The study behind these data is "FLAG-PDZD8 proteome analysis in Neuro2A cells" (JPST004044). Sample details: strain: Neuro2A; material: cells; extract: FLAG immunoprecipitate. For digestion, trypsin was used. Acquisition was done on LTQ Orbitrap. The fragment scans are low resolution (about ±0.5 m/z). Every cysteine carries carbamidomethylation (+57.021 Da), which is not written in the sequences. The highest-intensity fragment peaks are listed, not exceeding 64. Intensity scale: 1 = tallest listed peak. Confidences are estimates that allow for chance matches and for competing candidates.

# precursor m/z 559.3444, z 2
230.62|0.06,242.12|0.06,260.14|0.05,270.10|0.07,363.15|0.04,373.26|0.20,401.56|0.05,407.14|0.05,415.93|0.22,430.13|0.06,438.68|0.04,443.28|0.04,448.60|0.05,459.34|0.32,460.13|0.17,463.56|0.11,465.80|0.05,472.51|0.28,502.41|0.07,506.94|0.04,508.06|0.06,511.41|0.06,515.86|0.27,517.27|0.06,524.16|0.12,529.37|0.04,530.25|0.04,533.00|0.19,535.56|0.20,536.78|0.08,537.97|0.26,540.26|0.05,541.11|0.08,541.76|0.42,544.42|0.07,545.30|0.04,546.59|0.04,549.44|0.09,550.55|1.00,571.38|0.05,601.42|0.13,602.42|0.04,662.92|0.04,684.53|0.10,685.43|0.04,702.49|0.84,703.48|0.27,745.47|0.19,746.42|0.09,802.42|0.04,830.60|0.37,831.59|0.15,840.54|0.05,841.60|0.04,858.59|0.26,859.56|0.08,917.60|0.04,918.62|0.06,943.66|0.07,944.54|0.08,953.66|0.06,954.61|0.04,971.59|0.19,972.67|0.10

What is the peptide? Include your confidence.
1) SSIKTVELIK (very high)

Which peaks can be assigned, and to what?
- p-H2O 2+, 550.55
- y6, 702.49
- y7, 830.60
- y8 2+, 472.51
- y6 M+1, 703.48
- y9 2+, 515.86
- b8, 858.59
- y7 2+, 415.93
- y3, 373.26
- b9, 971.59
- b7, 745.47
- y7 M+1, 831.59
- y5, 601.42
- b9 M+1, 972.67
- y6-H2O, 684.53
- b7 M+1, 746.42
- b8 M+1, 859.56
- y4, 502.41
- b3-H2O, 270.10
- b9-H2O, 953.66
- b5, 517.27
- b8-H2O, 840.54
- y5 M+1, 602.42

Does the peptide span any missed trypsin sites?
Missed cleavage count: 1; located after K4.

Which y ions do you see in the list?
y3, y4, y5, y6, y7, y8 and y9.

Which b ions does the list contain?
b5, b7, b8 and b9.

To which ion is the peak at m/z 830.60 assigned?
mz=830.60; ion=y7; description=the last 7 residues (KTVELIK), charge 1+